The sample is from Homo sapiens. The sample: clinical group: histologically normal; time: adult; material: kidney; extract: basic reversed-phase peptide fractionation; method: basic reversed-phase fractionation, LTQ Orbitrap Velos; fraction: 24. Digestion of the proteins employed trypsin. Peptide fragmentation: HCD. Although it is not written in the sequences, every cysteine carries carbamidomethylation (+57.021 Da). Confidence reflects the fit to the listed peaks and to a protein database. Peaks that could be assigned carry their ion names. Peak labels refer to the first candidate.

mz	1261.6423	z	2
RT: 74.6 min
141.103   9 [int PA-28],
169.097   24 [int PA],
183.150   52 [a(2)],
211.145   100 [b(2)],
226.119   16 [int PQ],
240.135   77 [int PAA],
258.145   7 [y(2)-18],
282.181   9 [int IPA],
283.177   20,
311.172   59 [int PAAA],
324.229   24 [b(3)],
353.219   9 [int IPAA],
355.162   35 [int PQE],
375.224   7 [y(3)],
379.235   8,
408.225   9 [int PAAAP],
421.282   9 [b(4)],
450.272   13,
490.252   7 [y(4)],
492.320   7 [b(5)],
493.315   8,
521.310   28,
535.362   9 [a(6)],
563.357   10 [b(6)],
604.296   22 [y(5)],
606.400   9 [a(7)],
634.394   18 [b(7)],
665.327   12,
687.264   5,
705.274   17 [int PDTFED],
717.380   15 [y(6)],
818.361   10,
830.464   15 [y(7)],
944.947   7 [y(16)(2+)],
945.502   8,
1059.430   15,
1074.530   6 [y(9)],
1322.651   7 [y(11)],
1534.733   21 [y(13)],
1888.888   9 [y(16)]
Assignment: PLIPAAAPQEPDTFEDIINDVEK
Reliability: near certain
Modified residues: none
Molecular formula: C113H176N26O39
Explained intensity: 83%
Protein: Aromatic-L-amino-acid decarboxylase (DDC, P20711)
Precursor neutral mass: 2521.270 Da